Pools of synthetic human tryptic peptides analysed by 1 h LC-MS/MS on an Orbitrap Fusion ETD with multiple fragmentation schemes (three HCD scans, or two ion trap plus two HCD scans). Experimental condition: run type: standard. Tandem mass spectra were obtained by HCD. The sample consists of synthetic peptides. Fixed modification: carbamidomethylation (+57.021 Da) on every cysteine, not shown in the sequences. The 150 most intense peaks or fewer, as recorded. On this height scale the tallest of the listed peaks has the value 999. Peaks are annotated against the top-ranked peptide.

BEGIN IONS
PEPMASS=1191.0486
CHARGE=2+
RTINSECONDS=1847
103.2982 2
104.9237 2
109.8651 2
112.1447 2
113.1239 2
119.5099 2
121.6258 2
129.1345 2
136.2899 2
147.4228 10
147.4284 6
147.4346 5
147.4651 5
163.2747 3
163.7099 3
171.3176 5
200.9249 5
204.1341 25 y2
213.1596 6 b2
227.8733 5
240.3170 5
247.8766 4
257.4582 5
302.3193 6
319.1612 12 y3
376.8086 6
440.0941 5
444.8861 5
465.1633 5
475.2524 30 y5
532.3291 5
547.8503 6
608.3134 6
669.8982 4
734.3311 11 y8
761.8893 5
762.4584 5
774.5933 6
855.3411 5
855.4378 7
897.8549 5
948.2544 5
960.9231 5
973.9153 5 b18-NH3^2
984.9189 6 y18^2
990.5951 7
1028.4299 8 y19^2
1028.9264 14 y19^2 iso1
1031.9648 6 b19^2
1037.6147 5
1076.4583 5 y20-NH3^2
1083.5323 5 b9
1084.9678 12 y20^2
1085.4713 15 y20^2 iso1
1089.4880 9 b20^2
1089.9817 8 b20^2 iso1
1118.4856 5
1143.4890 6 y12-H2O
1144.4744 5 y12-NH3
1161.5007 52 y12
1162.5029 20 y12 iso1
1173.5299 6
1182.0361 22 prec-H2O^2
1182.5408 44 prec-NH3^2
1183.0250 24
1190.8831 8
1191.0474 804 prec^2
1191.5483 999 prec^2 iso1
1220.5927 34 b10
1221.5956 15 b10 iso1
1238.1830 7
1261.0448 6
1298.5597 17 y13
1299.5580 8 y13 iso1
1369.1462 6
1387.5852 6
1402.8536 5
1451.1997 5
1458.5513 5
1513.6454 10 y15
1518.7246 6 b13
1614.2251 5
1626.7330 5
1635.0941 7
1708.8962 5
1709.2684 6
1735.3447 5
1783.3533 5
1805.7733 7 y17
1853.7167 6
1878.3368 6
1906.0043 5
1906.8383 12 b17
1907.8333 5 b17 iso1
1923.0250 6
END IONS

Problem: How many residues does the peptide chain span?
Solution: Residues: 22.

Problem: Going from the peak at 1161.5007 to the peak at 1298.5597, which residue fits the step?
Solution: That is a gap of 137.0590, so it matches histidine (H) (residue mass 137.0589).

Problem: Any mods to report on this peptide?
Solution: No, there is none to report.

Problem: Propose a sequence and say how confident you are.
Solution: VLLSYYESQHPSNESGDGVDGK
Confidence: 99%

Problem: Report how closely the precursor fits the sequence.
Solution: Computed m/z 1191.0482, giving +0.3 ppm error.

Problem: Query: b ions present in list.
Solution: b2, b9, b10, b13, b17, b19 and b20.

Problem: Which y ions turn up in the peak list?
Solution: y2, y3, y5, y8, y12, y13, y15, y17, y18, y19 and y20.

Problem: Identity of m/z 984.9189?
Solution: The ion y18^2 accounts for m/z 984.9189: the last 18 residues (YYESQHPSNESGDGVDGK), charge 2+.